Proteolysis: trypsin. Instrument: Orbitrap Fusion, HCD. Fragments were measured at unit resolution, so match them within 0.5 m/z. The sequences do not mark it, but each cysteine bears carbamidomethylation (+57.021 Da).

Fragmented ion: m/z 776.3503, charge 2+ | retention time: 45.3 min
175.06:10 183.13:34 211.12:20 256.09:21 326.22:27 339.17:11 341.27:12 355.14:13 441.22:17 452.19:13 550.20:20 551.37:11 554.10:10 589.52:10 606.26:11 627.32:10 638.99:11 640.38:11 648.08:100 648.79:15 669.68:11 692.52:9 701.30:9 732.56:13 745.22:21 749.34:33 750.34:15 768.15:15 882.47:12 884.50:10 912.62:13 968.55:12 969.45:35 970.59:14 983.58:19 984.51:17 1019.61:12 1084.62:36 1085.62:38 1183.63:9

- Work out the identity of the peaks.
  m/z 175.06: y1
m/z 355.14: b4
m/z 640.38: b7
m/z 648.08: y12²⁺
m/z 749.34: y7
m/z 750.34: y7+i
m/z 969.45: y9
m/z 970.59: y9+i
m/z 1084.62: y10

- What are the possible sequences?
  AADPLDGYGSEEATR - 99%